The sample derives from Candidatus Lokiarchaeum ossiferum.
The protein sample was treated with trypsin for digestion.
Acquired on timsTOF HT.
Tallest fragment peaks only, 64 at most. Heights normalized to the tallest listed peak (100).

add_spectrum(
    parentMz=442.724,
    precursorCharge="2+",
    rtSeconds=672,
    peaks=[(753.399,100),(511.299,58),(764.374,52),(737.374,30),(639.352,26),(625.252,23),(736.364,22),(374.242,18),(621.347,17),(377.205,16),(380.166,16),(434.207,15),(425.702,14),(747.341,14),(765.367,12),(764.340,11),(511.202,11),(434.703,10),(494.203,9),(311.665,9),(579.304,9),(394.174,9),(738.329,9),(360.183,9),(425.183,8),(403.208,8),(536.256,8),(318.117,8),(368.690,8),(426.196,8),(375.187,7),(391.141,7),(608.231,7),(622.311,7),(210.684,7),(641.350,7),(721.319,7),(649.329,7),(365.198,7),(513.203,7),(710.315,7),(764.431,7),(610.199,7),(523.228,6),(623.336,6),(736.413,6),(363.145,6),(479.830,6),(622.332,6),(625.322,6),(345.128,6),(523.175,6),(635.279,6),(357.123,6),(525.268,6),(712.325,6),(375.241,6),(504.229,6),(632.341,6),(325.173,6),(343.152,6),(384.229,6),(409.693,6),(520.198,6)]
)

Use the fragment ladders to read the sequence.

From precursor m/z 442.724 and charge 2+, the neutral mass comes to 883.433 Da.

The y series goes from the C-terminus, and its starting value is water plus a proton (19.018):
y ion 374.242: +355.224 = a gap that this step does not resolve
y ion 511.299: +137.057 = H
y ion 639.352: +128.053 = Q
y ion 753.399: +114.047 = N
Remainder from the last y ion to MH+: 131.04 = M

b series read N-terminus first; origin at a proton (1.007):
b ion 511.202: +510.195 = a gap that this step does not resolve
b ion 625.252: +114.050 = N
b ion 738.329: +113.077 = L/I
Taking water and the last b ion from MH+ leaves 128.10 = K

Spectrum assigned to MNQHNLK (calc. 883.433 Da). The masses do not tell L from I, so that choice is not read from the ladders.

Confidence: high, 99%
Assigned peaks: 753.399 -> y6; 511.299 -> y4; 639.352 -> y5; 625.252 -> b5; 736.364 -> y6-NH3; 374.242 -> y3; 377.205 -> y6++; 380.166 -> int NQH; 434.207 -> parent-NH3++; 511.202 -> b4; 311.665 -> y5-NH3++; 738.329 -> b6; 368.690 -> y6-NH3++; 608.231 -> b5-NH3; 721.319 -> b6-NH3; 622.332 -> y5-NH3; 357.123 -> b3-NH3